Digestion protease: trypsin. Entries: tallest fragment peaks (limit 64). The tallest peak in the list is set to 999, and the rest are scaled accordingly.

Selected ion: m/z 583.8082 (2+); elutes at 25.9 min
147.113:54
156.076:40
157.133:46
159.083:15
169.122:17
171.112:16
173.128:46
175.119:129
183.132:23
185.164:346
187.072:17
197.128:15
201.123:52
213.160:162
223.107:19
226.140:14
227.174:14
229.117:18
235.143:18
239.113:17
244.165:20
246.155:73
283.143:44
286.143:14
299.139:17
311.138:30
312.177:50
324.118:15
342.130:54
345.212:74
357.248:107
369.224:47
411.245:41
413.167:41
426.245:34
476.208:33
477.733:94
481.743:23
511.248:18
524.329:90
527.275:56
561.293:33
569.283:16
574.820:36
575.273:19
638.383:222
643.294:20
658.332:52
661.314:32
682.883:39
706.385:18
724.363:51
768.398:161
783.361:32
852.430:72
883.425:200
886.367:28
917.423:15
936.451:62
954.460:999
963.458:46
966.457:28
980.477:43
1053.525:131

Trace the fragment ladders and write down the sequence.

The precursor at m/z 583.8082 with charge 2+ has a neutral mass of 1165.602 Da.

The y ladder begins at 19.018 (water plus a proton) and is read from the C-terminus:
y1 175.119: +156.101 = R
y2 312.177: +137.058 = H
y3 411.245: +99.068 = V
y4 524.329: +113.084 = L/I
y6 768.398: +244.069 = a gap (could be D + E, or M(+15.99) + P, in either order)
y7 883.425: +115.027 = D
y8 954.460: +71.035 = A
y9 1053.525: +99.065 = V
From the final y ion to the full peptide (MH+): 113.08 = L/I

b-ion series, N-terminus onward, starting at 1.007 (a proton):
b2 213.160: +212.153 = a gap (could be L/I + V, in either order)
b? 643.294: +430.134 = a gap of unknown composition

Combined: LVAD[244.069 Da]LVHR. These steps give only the mass of each gap. Any L could be I.

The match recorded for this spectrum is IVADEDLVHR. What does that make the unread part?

ED accounts for the 244.069 gap (calc. 244.070).
Total: 1165.609 Da calculated, 1165.602 Da from the precursor.

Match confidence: fairly confident
Identified fragments: 171.11 internal VA, 175.12 y1, 185.16 a2, 187.07 internal AD, 201.12 internal DL-CO, 213.16 b2, 229.12 internal DL, 312.18 y2, 411.25 y3, 477.73 y8^2+, 524.33 y4, 643.29 b6, 768.40 y6, 883.43 y7, 936.45 y8-H2O, 954.46 y8, 1053.53 y9